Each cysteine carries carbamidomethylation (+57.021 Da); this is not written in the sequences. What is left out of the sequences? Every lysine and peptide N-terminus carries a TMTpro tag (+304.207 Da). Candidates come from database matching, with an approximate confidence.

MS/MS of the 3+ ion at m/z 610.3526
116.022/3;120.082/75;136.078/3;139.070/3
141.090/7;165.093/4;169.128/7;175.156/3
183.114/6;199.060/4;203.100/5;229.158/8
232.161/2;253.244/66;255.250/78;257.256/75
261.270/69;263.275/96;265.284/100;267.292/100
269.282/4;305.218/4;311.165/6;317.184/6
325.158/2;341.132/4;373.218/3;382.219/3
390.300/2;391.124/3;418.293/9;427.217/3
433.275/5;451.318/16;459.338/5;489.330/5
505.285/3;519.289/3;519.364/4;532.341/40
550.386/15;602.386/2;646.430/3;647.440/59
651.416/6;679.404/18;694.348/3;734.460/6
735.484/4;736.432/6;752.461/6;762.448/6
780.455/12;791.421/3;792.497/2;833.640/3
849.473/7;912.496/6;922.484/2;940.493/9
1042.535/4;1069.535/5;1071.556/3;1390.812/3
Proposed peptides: {"LNFTCEIPVK": 0.99}
Calculated monoisotopic mass: 1828.0414 Da; Bonds covered: 9 of 9; Order not fixed by the main ion series: none
Assignments:
immonium F: 120.08
y3: 647.44
b2: 532.34
b3: 679.40
y1: 451.32
y2: 550.39
b4: 780.46
b5: 940.49
b1: 418.29
b4-18: 762.45
a3: 651.42
a4: 752.46
a5: 912.50
b6: 1069.54
internal TCE: 391.12
a1: 390.30
b5-18: 922.48

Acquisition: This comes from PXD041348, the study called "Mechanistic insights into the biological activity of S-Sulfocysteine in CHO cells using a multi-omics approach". The sample was prepared from Cricetulus griseus. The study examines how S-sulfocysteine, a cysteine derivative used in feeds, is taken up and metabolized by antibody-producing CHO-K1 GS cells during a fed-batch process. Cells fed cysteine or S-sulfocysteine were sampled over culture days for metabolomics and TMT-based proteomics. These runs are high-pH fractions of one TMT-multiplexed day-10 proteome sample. Protease used: trypsin. The mass spectrometer was timsTOF Pro.